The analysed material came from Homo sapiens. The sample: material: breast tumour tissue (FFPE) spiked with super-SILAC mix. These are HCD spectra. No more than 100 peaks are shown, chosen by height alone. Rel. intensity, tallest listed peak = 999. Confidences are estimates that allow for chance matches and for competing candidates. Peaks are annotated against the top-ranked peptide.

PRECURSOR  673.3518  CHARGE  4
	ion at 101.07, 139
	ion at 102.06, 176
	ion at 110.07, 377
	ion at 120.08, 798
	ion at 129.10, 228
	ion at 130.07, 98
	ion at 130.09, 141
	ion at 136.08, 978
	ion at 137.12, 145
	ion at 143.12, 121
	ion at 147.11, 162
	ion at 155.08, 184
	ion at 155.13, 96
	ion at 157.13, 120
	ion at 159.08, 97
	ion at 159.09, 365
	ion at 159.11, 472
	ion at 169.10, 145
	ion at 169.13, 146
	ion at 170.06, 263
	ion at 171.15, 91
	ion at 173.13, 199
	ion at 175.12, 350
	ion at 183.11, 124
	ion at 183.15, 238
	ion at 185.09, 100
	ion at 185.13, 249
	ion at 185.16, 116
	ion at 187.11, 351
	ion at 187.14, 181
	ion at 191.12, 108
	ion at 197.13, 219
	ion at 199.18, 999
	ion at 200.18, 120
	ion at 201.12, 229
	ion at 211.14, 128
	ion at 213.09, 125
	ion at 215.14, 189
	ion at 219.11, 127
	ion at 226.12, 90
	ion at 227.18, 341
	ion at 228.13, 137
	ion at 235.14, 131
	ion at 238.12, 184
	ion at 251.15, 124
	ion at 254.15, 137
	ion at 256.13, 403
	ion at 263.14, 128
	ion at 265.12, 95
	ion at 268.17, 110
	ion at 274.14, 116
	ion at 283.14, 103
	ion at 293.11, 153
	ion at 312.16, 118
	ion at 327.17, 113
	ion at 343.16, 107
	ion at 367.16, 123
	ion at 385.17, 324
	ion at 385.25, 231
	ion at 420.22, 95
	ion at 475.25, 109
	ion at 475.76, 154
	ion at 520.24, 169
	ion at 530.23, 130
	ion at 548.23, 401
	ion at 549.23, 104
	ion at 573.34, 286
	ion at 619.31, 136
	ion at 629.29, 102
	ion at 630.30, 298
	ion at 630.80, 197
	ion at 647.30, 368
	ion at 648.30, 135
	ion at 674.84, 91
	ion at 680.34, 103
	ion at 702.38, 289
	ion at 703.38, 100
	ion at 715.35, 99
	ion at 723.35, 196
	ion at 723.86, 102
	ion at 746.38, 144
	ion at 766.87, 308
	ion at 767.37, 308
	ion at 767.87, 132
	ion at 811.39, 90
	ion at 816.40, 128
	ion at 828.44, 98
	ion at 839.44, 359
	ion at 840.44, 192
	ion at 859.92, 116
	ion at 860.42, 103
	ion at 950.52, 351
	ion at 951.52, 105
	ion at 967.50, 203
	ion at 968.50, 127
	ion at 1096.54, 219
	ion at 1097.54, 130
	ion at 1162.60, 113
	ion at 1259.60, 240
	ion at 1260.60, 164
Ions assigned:
| m/z | ion |
|---|---|
| 175.12 | y1 +R |
| 385.25 | y3 +PL |
| 573.34 | y5 +ST |
| 702.38 | y6 +E |
| 839.44 | y7 +H |
| 420.22 | y7++ |
| 967.50 | y8 +Q |
| 1096.54 | y9 +E |
| 1259.60 | y10 +Y |
| 630.30 | y10++ |
| 723.35 | y12++ +SV |
| 766.87 | y13++ +S |
| 816.40 | y14++ +V |
| 859.92 | y15++ +S |
| 227.18 | b2 +LL |
| 235.14 | y4-NH3++ |
| 475.25 | y8-H2O++ |
| 199.18 | a2 |
| 238.12 | internal PGT-H2O |
| 256.13 | internal PGT |
| 268.17 | internal LPG |
| 274.14 | internal SVS |
| 385.17 | internal PGTE |
| 520.24 | internal VYEQ |
| 548.23 | internal PGTEY |
| 647.30 | internal PGTEYV |
| 101.07 | immonium Q |
| 102.06 | immonium E |
| 110.07 | immonium H |
| 136.08 | immonium Y |
| 200.18 | a2 M+1 |
| 630.80 | y10++ M+1 |
| 648.30 | internal PGTEYV M+1 |
| 703.38 | y6 M+1 |
| 723.86 | y12++ M+1 |
| 767.37 | y13++ M+1 |
| 767.87 | y13++ M+2 |
| 840.44 | y7 M+1 |
| 968.50 | y8 M+1 |
| 1097.54 | y9 M+1 |
| 1260.60 | y10 M+1 |
Possible identities: {"LLPGTEYVVSVSSVYEQHESTPLR": 0.99}
PTMs: none
Elemental formula: C120H188N30O40
Theoretical neutral mass: 2689.3599 Da
Precursor error: +6.8 ppm
Intensity explained: 52%
Backbone bonds with an ion: 13 of 23
Protein match: Fibronectin (FN1, P02751)
Protein positions: 1419-1442
Protein's organism: Homo sapiens
Measured neutral mass: 2689.378 Da